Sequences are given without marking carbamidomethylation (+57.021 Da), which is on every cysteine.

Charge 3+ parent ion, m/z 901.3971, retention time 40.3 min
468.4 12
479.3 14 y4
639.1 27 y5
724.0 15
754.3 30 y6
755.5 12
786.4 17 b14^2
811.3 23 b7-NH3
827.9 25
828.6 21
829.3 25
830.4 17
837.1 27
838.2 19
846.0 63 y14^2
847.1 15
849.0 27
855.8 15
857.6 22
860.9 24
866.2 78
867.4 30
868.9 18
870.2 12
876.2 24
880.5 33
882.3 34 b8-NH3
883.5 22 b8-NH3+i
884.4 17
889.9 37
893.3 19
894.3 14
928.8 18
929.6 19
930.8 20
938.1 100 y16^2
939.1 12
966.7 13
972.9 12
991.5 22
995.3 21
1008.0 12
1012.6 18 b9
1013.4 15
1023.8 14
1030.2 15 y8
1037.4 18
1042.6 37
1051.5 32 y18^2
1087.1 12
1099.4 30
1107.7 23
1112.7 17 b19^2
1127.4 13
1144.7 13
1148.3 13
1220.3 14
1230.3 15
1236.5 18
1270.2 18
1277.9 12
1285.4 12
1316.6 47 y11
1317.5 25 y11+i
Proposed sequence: MNEILNLAINEMANTEFDCSCGR (probable, 90%)
Modified residues: only the fixed ones | Theoretical neutral mass: 2701.1604 Da | Bonds covered: 9 of 22 | Observed mass: 2701.169 Da | Residues whose order the peaks leave open: M1-L5, N6-L7, A8-I9, N10-M12, A13-N14, E16-F17, S20-R23

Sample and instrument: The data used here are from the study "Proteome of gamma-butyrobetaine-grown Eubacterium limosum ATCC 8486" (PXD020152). The sample material stems from Eubacterium limosum. Recorded for this sample: strain: ATCC 8486; genome: CP019962.1; material: cells; treatment: gamma-butyrobetaine as growth substrate; dose: 50 mM; medium: defined anaerobic low salt medium. Protein digestion was performed with trypsin. Instrument for these spectra: Orbitrap Fusion. Expect fragment mass errors of up to 0.5 m/z.